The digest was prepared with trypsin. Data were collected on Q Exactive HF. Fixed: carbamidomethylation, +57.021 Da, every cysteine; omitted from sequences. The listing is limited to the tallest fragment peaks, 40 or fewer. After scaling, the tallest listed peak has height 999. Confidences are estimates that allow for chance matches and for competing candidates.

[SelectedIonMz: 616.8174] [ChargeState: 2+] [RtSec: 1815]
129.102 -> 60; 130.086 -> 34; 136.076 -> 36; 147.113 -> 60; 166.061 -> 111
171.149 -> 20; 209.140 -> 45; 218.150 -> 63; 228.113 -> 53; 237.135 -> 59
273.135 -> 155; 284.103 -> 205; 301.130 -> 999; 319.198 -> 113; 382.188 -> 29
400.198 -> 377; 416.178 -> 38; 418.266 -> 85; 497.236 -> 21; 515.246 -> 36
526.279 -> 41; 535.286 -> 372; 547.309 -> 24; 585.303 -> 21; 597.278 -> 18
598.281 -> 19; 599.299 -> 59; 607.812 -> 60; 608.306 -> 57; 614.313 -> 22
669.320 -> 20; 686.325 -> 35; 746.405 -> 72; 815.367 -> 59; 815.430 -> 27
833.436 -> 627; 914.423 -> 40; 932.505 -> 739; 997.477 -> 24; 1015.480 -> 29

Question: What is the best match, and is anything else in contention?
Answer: YHVSQAEVTAK
Probability: 0.99

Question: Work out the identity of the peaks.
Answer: 129.102 = y1-H2O | 130.086 = y1-NH3 | 136.076 = immonium Y | 147.113 = y1 | 209.140 = int HV-CO | 218.150 = y2 | 237.135 = int HV | 273.135 = a2 | 301.130 = b2 | 319.198 = y3 | 382.188 = b3-H2O | 400.198 = b3 | 416.178 = int SQAE | 418.266 = y4 | 526.279 = y10-H2O^2+ | 535.286 = y10^2+ | 547.309 = y5 | 597.278 = b5-H2O | 607.812 = p-H2O^2+ | 608.306 = p-NH3^2+ | 686.325 = b6 | 746.405 = y7 | 815.367 = b7 | 815.430 = y8-H2O | 833.436 = y8 | 932.505 = y9 | 997.477 = b9-H2O | 1015.480 = b9

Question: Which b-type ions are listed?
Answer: b2, b3, b6, b7 and b9.

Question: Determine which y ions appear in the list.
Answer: y1, y2, y3, y4, y5, y7, y8, y9 and y10.